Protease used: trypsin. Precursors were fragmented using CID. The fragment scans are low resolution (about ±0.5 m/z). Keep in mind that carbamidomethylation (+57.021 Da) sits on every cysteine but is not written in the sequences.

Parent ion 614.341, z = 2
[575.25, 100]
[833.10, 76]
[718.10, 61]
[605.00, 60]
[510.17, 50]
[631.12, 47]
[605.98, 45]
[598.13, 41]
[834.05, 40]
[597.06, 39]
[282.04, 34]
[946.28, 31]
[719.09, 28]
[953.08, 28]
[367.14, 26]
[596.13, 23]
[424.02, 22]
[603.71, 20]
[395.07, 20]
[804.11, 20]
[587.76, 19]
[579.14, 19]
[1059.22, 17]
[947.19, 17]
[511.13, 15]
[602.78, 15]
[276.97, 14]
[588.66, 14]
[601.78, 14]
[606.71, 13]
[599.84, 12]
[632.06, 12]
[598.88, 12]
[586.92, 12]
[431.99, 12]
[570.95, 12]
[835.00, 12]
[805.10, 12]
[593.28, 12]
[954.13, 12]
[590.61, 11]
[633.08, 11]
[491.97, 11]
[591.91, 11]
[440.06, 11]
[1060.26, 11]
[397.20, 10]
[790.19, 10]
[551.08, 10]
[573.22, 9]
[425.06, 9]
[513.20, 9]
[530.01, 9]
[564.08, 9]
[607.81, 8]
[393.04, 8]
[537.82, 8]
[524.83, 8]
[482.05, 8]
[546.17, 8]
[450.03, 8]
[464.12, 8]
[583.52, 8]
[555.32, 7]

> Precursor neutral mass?
That works out to 1226.667 Da: (m/z − 1.00728) × 2.

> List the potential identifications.
PALIDSPPYVR (high)

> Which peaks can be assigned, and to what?
631.12 is y5+ | 718.10 is y6+ +S | 833.10 is y7+ +D | 946.28 is y8+ +I | 1059.22 is y9+ +L | 282.04 is b3+ +PAL | 395.07 is b4+ +I | 510.17 is b5+ +D | 597.06 is b6+ +S | 491.97 is b5-H2O+ | 579.14 is b6-H2O+ | 367.14 is a4+ | 605.00 is precursor-H2O++ | 511.13 is b5+ M+1 | 632.06 is y5+ M+1 | 719.09 is y6+ M+1 | 834.05 is y7+ M+1 | 947.19 is y8+ M+1 | 1060.26 is y9+ M+1

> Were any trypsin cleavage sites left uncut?
Missed cleavages: none.